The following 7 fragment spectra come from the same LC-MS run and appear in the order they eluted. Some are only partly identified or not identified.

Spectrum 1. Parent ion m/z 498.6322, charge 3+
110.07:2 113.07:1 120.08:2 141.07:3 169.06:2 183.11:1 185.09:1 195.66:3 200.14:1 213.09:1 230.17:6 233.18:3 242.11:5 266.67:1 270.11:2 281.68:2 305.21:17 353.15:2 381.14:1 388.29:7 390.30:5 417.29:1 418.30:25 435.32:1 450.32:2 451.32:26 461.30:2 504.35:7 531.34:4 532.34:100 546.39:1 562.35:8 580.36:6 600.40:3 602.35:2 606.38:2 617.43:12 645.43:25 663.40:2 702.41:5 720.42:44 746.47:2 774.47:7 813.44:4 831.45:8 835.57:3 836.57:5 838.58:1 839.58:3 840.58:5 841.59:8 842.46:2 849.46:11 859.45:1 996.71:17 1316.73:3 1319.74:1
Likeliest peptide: (tmtpro)-LNIEGT(-h2o)EK(tmtpro)
Match confidence: high
Other candidates: (tmtpro)-LNIEGTE(-h2o)K(tmtpro), very low
Same sequence; the site is what is uncertain.
PTMs: a TMTpro tag on the N-terminus, dehydration on T6 and a TMTpro tag on K8
Residues whose order the peaks leave open: none
Peak labels, assuming the first: y1 at 451.32 | y2 at 580.36 | y3 at 663.40 | y4 at 720.42 | y5 at 849.46 | b1 at 418.30 | b2 at 532.34 | b3 at 645.43 | b4 at 774.47 | y2-H2O at 562.35 | y2-H2O^2 at 281.68 | y4-H2O at 702.41 | y5-H2O at 831.45 | a1 at 390.30 | a2 at 504.35 | a3 at 617.43 | a4 at 746.47 | internal-GT(-h2o)-CO at 113.07 | internal-GT(-h2o) at 141.07 | internal-T(-h2o)E-CO at 185.09 | internal-T(-h2o)E at 213.09 | internal-EGT(-h2o) at 270.11 | whole tag at 305.21

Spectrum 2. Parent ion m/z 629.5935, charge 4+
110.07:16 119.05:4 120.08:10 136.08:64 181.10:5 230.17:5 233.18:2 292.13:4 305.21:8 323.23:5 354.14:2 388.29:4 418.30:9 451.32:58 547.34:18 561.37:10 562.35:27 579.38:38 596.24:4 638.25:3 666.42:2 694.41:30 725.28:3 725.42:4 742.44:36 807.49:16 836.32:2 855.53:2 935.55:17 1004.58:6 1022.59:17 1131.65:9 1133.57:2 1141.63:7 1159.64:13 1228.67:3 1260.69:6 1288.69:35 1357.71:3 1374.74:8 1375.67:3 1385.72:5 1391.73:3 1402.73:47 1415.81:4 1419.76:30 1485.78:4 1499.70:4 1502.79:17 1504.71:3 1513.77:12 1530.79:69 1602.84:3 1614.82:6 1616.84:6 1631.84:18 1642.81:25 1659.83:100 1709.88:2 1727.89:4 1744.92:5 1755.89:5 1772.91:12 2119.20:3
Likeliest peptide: (tmtpro)-IEFLQSHENQEIYQK(tmtpro) at M+1
Match confidence: very high
PTMs: a TMTpro tag on the N-terminus and a TMTpro tag on K15
Residues whose order the peaks leave open: none
Peak labels: y1 at 451.32 | y2 at 579.38 | y3 at 742.44 | y4 at 855.53 | b1 at 418.30 | b2 at 547.34 | b3 at 694.41 | b4 at 807.49 | b5 at 935.55 | b6 at 1022.59 | b7 at 1159.64 | b8 at 1288.69 | b9 at 1402.73 | b10 at 1530.79 | b11 at 1659.83 | b12 at 1772.91 | y2-H2O at 561.37 | y2-NH3 at 562.35 | y3-NH3 at 725.42 | b6-H2O at 1004.58 | b7-H2O at 1141.63 | b10-NH3 at 1513.77 | b11-NH3 at 1642.81 | b12-NH3 at 1755.89 | a3 at 666.42 | a7 at 1131.65 | a8 at 1260.69 | a9 at 1374.74 | a10 at 1502.79 | a11 at 1631.84 | a12 at 1744.92 | internal-YQ at 292.13 | internal-SHE at 354.14 | immonium H at 110.07 | immonium F at 120.08 | immonium Y at 136.08 | whole tag at 305.21

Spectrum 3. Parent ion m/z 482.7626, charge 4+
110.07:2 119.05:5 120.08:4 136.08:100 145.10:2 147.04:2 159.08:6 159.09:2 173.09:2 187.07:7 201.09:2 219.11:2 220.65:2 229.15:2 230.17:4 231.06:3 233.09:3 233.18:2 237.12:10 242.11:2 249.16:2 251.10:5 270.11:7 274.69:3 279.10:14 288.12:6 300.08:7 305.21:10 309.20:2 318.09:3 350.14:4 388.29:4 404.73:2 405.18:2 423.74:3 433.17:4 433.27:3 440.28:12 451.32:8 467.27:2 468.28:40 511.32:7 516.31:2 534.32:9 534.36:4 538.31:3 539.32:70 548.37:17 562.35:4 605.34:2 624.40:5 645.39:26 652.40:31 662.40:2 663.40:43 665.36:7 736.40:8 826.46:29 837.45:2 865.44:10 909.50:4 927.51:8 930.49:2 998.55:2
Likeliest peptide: (tmtpro)-YALYDATYET(-h2o)K(tmtpro)
Match confidence: moderate
Other candidates: (tmtpro)-YALYDATYE(-h2o)TK(tmtpro), very low
Same sequence; the site is what is uncertain.
Peak labels, assuming the first: y1 at 451.32 | y2 at 534.36 | y3 at 663.40 | y4 at 826.46 | y5 at 927.51 | y6 at 998.55 | b1 at 468.28 | b2 at 539.32 | b3 at 652.40 | b5 at 930.49 | y3-H2O at 645.39 | y4-H2O^2 at 404.73 | y5-H2O at 909.50 | a1 at 440.28 | a2 at 511.32 | a3 at 624.40 | internal-AT-CO at 145.10 | internal-DA-CO at 159.08 | internal-AT at 173.09 | internal-DA at 187.07 | internal-YD-CO at 251.10 | internal-DAT-H2O at 270.11 | internal-YD at 279.10 | internal-DAT at 288.12 | internal-YDA at 350.14 | immonium Y at 136.08 | whole tag at 305.21

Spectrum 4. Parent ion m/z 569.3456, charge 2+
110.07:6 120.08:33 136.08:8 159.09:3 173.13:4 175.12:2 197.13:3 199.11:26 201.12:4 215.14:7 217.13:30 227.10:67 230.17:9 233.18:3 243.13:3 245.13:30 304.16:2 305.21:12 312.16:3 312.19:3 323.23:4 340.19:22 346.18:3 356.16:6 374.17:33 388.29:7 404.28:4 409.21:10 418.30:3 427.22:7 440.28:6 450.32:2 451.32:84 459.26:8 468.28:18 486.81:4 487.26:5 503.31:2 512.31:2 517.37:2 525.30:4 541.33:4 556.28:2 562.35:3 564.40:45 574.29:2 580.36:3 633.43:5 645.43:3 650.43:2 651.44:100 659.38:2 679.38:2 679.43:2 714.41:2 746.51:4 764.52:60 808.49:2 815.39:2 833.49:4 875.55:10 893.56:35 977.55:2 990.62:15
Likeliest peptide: FPELSLK(tmtpro)
Match confidence: very high
PTMs: a TMTpro tag on K7
Residues whose order the peaks leave open: none
Peak labels: y1 at 451.32 | y2 at 564.40 | y3 at 651.44 | y4 at 764.52 | y5 at 893.56 | y6 at 990.62 | b2 at 245.13 | b3 at 374.17 | b4 at 487.26 | b5 at 574.29 | y3-H2O at 633.43 | y4-H2O at 746.51 | y5-H2O at 875.55 | y6-H2O^2 at 486.81 | b3-H2O at 356.16 | b5-H2O at 556.28 | a2 at 217.13 | a3 at 346.18 | a4 at 459.26 | internal-LS-CO at 173.13 | internal-PE-CO at 199.11 | internal-LS at 201.12 | internal-EL-CO at 215.14 | internal-PE at 227.10 | internal-EL at 243.13 | internal-PEL at 340.19 | internal-PELS at 427.22 | immonium F at 120.08 | whole tag at 305.21

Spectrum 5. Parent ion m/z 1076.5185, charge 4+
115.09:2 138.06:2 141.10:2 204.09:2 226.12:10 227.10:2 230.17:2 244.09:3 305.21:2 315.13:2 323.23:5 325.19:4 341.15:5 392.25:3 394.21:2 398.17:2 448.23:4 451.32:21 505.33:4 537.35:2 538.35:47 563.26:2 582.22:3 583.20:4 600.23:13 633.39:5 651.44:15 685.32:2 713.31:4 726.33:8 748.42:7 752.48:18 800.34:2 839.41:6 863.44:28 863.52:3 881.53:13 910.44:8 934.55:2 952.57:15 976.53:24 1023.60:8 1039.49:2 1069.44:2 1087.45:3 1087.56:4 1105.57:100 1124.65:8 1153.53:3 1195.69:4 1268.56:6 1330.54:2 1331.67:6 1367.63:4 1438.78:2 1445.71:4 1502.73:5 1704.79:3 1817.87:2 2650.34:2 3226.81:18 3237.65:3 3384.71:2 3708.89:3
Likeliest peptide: (tmtpro)-SLQDDIEPENGSDISSAENEQTEADQATAAETLSK(tmtpro) at M+1
Match confidence: very high
PTMs: a TMTpro tag on the N-terminus and a TMTpro tag on K35
Residues whose order the peaks leave open: P8-E9, S12-D13, S15-A24, D25-Q26
Peak labels: y1 at 451.32 | y2 at 538.35 | y3 at 651.44 | y4 at 752.48 | y5 at 881.53 | y6 at 952.57 | y7 at 1023.60 | y8 at 1124.65 | y9 at 1195.69 | y11 at 1438.78 | b1 at 392.25 | b2 at 505.33 | b3 at 633.39 | b4 at 748.42 | b5 at 863.44 | b6 at 976.53 | b7 at 1105.57 | b9 at 1331.67 | b10 at 1445.71 | b11 at 1502.73 | b13 at 1704.79 | b14 at 1817.87 | y5-H2O at 863.52 | y6-H2O at 934.55 | b7-H2O at 1087.56 | internal-EP at 227.10 | internal-QD at 244.09 | internal-AEN at 315.13 | internal-PEN at 341.15 | internal-PENG at 398.17 | internal-PENGSD at 600.23 | whole tag at 305.21

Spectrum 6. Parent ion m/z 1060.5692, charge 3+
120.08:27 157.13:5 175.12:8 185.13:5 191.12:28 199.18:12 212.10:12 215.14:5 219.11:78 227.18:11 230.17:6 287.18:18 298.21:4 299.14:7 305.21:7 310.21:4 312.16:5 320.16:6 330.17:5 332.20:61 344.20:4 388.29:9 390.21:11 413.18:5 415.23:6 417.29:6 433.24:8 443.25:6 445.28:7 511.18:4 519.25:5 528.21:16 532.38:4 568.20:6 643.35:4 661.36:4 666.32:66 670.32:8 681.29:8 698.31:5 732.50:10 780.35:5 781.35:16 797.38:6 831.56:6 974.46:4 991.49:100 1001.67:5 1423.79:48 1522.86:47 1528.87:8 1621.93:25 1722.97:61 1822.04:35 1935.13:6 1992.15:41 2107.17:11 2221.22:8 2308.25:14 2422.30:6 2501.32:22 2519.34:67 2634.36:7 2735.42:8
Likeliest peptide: FAILTDPNSNDGLVTVVK(tmtpro)PIDFETNR
Match confidence: very high
PTMs: a TMTpro tag on K18
Residues whose order the peaks leave open: F1-A2, P19-I20, T24-N25
Peak labels: y1 at 175.12 | y3 at 390.21 | y4 at 519.25 | y5 at 666.32 | y6 at 781.35 | y8 at 991.49 | y9 at 1423.79 | y10 at 1522.86 | y11 at 1621.93 | y12 at 1722.97 | y13 at 1822.04 | y14 at 1935.13 | y15 at 1992.15 | y16 at 2107.17 | y17 at 2221.22 | y18 at 2308.25 | y19 at 2422.30 | y20 at 2519.34 | y21 at 2634.36 | y22 at 2735.42 | b2 at 219.11 | b3 at 332.20 | b4 at 445.28 | b6 at 661.36 | y8-NH3 at 974.46 | y20-H2O at 2501.32 | b6-H2O at 643.35 | a2 at 191.12 | a4 at 417.29 | internal-AI-CO at 157.13 | internal-AI at 185.13 | internal-IL-CO at 199.18 | internal-PN at 212.10 | internal-LT at 215.14 | internal-IL at 227.18 | internal-AIL at 298.21 | internal-PNS at 299.14 | internal-LTD-H2O at 312.16 | internal-LTD at 330.17 | internal-PNSN at 413.18 | internal-ILTD at 443.25 | internal-PNSND at 528.21 | internal-VK(tmtpro) at 532.38 | internal-TVVK(tmtpro) at 732.50 | immonium F at 120.08 | whole tag at 305.21

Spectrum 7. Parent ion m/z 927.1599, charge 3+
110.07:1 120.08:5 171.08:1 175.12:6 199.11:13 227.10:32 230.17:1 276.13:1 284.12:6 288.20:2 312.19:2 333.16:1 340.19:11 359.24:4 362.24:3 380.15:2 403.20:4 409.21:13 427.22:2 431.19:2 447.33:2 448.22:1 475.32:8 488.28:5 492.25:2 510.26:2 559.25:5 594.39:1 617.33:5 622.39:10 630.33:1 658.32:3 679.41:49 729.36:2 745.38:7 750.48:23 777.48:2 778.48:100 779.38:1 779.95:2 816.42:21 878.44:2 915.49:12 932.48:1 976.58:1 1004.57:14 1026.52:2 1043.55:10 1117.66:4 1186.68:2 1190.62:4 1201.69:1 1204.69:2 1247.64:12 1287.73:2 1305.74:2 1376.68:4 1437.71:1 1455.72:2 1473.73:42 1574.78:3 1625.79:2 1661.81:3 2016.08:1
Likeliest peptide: (tmtpro)-GLFGVPELSTPEGFQVAQEEALR at M+1
Match confidence: very high
PTMs: a TMTpro tag on the N-terminus
Residues whose order the peaks leave open: P6-E7
Peak labels: y1 at 175.12 | y2 at 288.20 | y3 at 359.24 | y4 at 488.28 | y5 at 617.33 | y6 at 745.38 | y7 at 816.42 | y8 at 915.49 | y9 at 1043.55 | y10 at 1190.62 | y11 at 1247.64 | y12 at 1376.68 | y13 at 1473.73 | y14 at 1574.78 | y15 at 1661.81 | b1 at 362.24 | b2 at 475.32 | b3 at 622.39 | b4 at 679.41 | b5 at 778.48 | b7 at 1004.57 | b8 at 1117.66 | b9 at 1204.69 | b10 at 1305.74 | y9-NH3 at 1026.52 | y13-H2O at 1455.72 | y14-NH3^2 at 779.38 | b9-H2O at 1186.68 | b10-H2O at 1287.73 | b17-H2O at 2016.08 | a2 at 447.33 | a3 at 594.39 | a5 at 750.48 | a7 at 976.58 | internal-TP at 199.11 | internal-PE at 227.10 | internal-FQ at 276.13 | internal-PEG at 284.12 | internal-GFQ at 333.16 | internal-PEL at 340.19 | internal-PELS at 427.22 | internal-PEGF at 431.19 | internal-PEGFQ at 559.25 | internal-PEGFQV at 658.32 | immonium F at 120.08

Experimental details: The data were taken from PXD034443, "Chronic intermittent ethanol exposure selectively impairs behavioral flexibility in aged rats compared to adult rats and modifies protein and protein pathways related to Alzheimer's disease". Sample from Rattus norvegicus. Conditions of this sample: material: hippocampus; time: young adult (8 weeks old at start); tmt mix: ethanol gavage and water gavage rats; fraction: 3. For digestion, trypsin was used. The mass spectrometer used for acquisition was Q Exactive HF.